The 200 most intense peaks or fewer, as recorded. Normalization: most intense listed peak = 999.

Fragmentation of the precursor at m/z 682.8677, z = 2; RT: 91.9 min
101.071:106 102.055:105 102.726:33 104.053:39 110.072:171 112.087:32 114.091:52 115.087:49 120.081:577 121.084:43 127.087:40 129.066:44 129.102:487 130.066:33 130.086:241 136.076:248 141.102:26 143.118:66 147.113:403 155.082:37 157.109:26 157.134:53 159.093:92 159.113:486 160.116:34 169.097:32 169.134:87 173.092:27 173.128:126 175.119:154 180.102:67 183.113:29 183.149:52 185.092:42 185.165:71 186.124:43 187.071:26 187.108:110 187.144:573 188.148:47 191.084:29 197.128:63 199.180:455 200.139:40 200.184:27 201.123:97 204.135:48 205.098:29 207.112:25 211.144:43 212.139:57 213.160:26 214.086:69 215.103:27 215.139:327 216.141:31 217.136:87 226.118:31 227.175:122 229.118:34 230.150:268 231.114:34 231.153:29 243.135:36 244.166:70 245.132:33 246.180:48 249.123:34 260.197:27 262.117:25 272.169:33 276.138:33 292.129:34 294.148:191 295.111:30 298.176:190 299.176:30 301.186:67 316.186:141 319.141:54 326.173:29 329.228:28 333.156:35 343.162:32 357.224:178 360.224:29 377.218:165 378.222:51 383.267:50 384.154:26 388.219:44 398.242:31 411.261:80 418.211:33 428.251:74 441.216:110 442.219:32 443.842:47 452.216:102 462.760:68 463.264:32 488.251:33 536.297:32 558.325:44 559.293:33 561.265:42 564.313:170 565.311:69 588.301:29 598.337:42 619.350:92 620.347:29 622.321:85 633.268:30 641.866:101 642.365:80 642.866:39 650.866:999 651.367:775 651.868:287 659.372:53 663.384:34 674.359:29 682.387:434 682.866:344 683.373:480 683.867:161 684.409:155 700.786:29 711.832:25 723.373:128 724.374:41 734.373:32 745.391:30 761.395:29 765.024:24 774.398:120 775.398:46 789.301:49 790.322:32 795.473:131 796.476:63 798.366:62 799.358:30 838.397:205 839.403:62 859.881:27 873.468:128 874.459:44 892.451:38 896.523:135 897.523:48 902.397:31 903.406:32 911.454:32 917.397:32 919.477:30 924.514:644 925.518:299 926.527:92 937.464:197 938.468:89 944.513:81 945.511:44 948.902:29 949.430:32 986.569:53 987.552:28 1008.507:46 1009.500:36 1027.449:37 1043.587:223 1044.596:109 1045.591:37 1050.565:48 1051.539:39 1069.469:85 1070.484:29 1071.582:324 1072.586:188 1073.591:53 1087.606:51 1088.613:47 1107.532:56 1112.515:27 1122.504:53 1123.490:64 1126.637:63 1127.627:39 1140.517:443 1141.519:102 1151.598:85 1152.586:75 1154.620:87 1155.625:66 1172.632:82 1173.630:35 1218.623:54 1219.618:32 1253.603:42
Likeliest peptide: SLRPLDIEFM[Oxidation]K (low, 50%) or SLRPLDLEFM[Oxidation]K (low, 50%)
The I/L forms fit the peaks equally well.
Neutral mass: 1363.721 Da
Interpreted peaks for the leading candidate:
- 102.055: imm(E)
- 104.053: imm(M)
- 112.087: imm(R-NH3)
- 120.081: imm(F)
- 121.084: imm(F) 13C
- 129.102: y1-H2O
- 130.086: y1-NH3
- 147.113: y1
- 173.128: a2
- 183.113: b2-H2O
- 201.123: b2
- 230.150: y2-CH4SO
- 231.153: y2-CH4SO 13C
- 276.138: y2-H2O
- 294.148: y2
- 326.173: internal PLD
- 329.228: a3
- 357.224: b3
- 377.218: y3-CH4SO
- 378.222: y3-CH4SO 13C
- 398.242: b7++
- 441.216: y3
- 442.219: y3 13C
- 462.760: b8++
- 463.264: b8++ 13C
- 536.297: b9++
- 650.866: p-CH4SO++
- 651.367: p-CH4SO++ 13C
- 651.868: p-CH4SO++ 13C2
- 674.359: p-NH3++
- 682.866: p++
- 683.373: p++ 13C
- 734.373: y6-CH4SO
- 795.473: b7
- 796.476: b7 13C
- 798.366: y6
- 896.523: a8
- 897.523: a8 13C
- 911.454: y7
- 924.514: b8
- 925.518: b8 13C
- 926.527: b8 13C2
- 944.513: y8-CH4SO
- 945.511: y8-CH4SO 13C
- 1008.507: y8
- 1043.587: a9
- 1044.596: a9 13C
- 1045.591: a9 13C2
- 1071.582: b9
- 1072.586: b9 13C
- 1073.591: b9 13C2
- 1154.620: b10-CH4SO
- 1155.625: b10-CH4SO 13C
- 1218.623: b10
- 1219.618: b10 13C

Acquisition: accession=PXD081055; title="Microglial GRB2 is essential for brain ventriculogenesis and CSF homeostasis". This sample is of Mus musculus origin. Experimental condition: material: whole brain; genotype: wild type (Grb2 fl/fl control). The proteins underwent trypsin digestion. Instrument = Q Exactive Plus; fragmentation = HCD.